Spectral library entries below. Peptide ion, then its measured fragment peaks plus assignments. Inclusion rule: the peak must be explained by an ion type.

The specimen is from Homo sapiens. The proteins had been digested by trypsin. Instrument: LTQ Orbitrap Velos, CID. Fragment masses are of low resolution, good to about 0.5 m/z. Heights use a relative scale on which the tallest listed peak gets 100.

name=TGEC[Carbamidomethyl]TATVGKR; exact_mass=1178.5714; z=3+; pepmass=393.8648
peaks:
631.48 ... 4 [y6]
560.43 ... 9 [y5]
539.88 ... 100 [y10^2+]
511.36 ... 86 [y9^2+]
459.30 ... 10 [y4]
446.88 ... 71 [y8^2+]
437.91 ... 11 [y8-H2O^2+]
366.50 ... 23 [y7^2+]
360.18 ... 35 [y3]
287.95 ... 8 [b3]
280.88 ... 12 [y5^2+]
270.08 ... 5 [b3-H2O]
159.02 ... 10 [b2]
END
P(correct): 0.99

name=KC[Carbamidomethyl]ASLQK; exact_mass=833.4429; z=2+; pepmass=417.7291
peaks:
707.42 ... 40 [y6 iso1]
706.49 ... 100 [y6]
688.49 ... 30 [b6]
672.46 ... 9 [b6-NH3 iso1]
671.48 ... 29 [b6-NH3]
561.27 ... 10 [b5 iso1]
560.40 ... 36 [b5]
547.43 ... 19 [y5 iso1]
546.45 ... 48 [y5]
543.33 ... 6 [b5-NH3]
475.34 ... 15 [y4]
371.28 ... 11 [y3-NH3]
360.36 ... 8 [b3]
343.23 ... 6 [b3-NH3]
289.22 ... 9 [b2]
272.25 ... 24 [b2-NH3]
258.21 ... 7 [y2-NH3]
147.16 ... 27 [y1]
129.14 ... 33 [y1-H2O]
END
P(correct): 0.99

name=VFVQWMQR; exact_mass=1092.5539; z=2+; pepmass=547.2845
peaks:
994.52 ... 7 [y7]
919.39 ... 14 [b7]
848.41 ... 19 [y6 iso1]
847.45 ... 91 [y6]
830.42 ... 9 [y6-NH3]
791.39 ... 15 [b6]
749.33 ... 14 [y5 iso1]
748.37 ... 100 [y5]
731.36 ... 5 [y5-NH3]
660.44 ... 20 [b5]
621.30 ... 15 [y4 iso1]
620.29 ... 83 [y4]
497.91 ... 22 [y7^2+]
474.30 ... 13 [b4]
457.35 ... 6 [b4-NH3]
434.21 ... 37 [y3]
424.38 ... 43 [y6^2+]
346.26 ... 14 [b3]
303.12 ... 16 [y2]
247.05 ... 56 [b2]
219.14 ... 35 [a2]
175.06 ... 6 [y1]
END
P(correct): 0.99

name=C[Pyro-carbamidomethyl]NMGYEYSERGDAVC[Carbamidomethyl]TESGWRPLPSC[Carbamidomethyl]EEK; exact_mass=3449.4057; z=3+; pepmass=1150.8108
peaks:
1653.91 ... 91 [y28^2+]
1652.93 ... 56 [b28^2+]
1645.38 ... 15 [y28-H2O^2+]
1616.59 ... 20 [b14 iso1]
1615.55 ... 20 [b14]
1588.59 ... 100 [b27^2+]
1523.94 ... 49 [b26^2+]
1516.54 ... 34 [b13]
1503.04 ... 17 [y25^2+]
1446.59 ... 54 [b12 iso1]
1445.40 ... 90 [b12]
1443.80 ... 24 [b25^2+]
1422.12 ... 26 [y24^2+]
1357.47 ... 58 [y23^2+]
1351.87 ... 66 [b23^2+]
1275.79 ... 19 [y22^2+]
1168.76 ... 14 [b20^2+]
1115.75 ... 25 [y9]
1098.56 ... 17 [y9-NH3]
1002.63 ... 11 [y25^3+]
960.51 ... 24 [y8 iso1]
959.53 ... 34 [y8]
750.31 ... 19 [y6 iso1]
749.42 ... 57 [y6]
731.41 ... 20 [y6-H2O]
723.56 ... 37 [b12^2+ or y12^2+]
446.20 ... 39 [b4]
END
P(correct): 0.85